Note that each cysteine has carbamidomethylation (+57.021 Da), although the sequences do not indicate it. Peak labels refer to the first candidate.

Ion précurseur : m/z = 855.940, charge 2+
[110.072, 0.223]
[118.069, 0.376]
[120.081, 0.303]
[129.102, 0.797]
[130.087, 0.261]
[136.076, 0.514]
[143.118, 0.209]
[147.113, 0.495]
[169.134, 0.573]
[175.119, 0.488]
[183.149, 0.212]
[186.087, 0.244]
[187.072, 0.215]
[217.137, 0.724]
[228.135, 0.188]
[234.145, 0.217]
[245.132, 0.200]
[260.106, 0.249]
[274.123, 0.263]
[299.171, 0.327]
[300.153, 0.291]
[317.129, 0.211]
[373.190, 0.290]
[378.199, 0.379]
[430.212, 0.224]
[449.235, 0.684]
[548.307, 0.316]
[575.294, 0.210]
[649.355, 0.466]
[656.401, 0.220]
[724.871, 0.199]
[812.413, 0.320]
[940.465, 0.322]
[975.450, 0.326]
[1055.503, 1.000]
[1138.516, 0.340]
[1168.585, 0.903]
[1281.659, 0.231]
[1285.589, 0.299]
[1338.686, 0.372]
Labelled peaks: y1 +K (147.113), y2 +S (234.145), y4 +GS (378.199), y5 +A (449.235), y6 +V (548.307), y7 +T (649.355), y8 +Y (812.413), y9 +Q (940.465), y10 +D (1055.503), y11 +L (1168.585), y12 +L (1281.659), y13 +G (1338.686), b2 +IM (245.132), b3 +Q (373.190), b4 +G (430.212), y1-H2O (129.102), y1-NH3 (130.087), y14-H2O(2+) (724.871), a2 (217.137), QG internal (186.087), VAG internal (228.135), MQ internal (260.106), QGL internal (299.171), MQG internal (317.129), Imm-Y (136.076)
Peptide: IMQGLLDQYTVAGSSK [0.99]
Stretches of unproven order: I1-M2, G13-S14

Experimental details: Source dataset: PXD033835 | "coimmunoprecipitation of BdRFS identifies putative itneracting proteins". In terms of species, the sample is from Brachypodium distachyon. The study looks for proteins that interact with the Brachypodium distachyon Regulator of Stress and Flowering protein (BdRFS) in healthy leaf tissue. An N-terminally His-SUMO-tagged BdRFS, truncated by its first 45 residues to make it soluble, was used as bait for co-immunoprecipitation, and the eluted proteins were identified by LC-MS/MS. Recorded for this sample: material: leaf; health: healthy; extract: co-immunoprecipitation eluate, in-gel trypsin digest. The protease used was trypsin. Spectra were acquired on Q Exactive HF. Multiply charged fragments may be listed at their singly charged m/z, since the data were charge-deconvoluted.